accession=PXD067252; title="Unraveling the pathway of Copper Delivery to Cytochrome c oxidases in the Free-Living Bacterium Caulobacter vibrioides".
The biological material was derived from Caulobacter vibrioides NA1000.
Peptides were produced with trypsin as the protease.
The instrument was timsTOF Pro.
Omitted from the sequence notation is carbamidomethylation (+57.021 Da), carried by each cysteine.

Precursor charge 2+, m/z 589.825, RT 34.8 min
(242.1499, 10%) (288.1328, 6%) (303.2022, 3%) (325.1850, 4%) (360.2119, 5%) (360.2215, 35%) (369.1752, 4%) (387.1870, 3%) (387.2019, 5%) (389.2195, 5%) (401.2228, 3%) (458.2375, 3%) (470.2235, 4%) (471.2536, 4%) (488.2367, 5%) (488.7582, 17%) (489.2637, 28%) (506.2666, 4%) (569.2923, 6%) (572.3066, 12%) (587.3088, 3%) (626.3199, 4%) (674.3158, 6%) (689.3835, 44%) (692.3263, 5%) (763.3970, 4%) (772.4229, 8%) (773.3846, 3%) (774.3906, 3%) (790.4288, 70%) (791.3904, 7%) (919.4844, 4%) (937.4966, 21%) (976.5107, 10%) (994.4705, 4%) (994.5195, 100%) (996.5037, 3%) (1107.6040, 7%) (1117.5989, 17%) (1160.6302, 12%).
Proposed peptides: {"ALGFTVTEGVGK": "high, 99%"}
Modifications: none
Molecular formula: C53H87N13O17
Backbone bonds with an ion: 8 of 11
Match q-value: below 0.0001
From protein: N-acyl-L-amino acid amidohydrolase (CCNA_02900, A0A0H3CBR1)
Protein positions: 73-84
Measured neutral mass: 1177.635 Da
Order taken from the database: V6-T7, V10-K12
Peak assignments: [(242.1499, "b3"), (303.2022, "y3"), (360.2215, "y4"), (387.1870, "int VTEG"), (387.2019, "y8-NH3²⁺"), (389.2195, "b4"), (471.2536, "y5-H2O"), (488.7582, "y10-H2O²⁺"), (489.2637, "y5"), (572.3066, "y6-H2O"), (689.3835, "y7"), (772.4229, "y8-H2O"), (790.4288, "y8"), (919.4844, "y9-H2O"), (937.4966, "y9"), (976.5107, "y10-H2O"), (994.5195, "y10"), (1107.6040, "y11")]